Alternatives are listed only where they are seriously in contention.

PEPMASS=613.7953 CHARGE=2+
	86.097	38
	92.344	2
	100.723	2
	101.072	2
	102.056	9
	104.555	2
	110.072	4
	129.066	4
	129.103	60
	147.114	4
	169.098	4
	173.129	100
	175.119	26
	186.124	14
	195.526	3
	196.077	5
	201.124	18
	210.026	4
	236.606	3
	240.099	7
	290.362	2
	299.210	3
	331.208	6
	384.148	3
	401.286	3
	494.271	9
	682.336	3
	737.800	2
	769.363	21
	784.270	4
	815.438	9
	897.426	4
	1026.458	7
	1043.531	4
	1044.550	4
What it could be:
  SIEQSGMYGVR	0.99
PTMs: none
Calculated monoisotopic mass: 1225.5761 Da
Backbone bonds with an ion: 7 of 10
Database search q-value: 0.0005
Species: Mus musculus
Neutral mass: 1225.576 Da
Interpreted peaks: y1 (175.12), y3 (331.21), y4 (494.27), y6 (682.34), y7 (769.36), y8 (897.43), y9 (1026.46), b2 (201.12), a2 (173.13), immonium L/I (86.10), immonium Q (101.07), immonium E (102.06)

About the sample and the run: Sample: Mus musculus. The sample: material: heart mitochondria; extract: digitonin, BN-PAGE gel slices. The protease here was trypsin. Measurements were performed with Q Exactive as the instrument. Note that fragments of known charge are reported as if singly charged.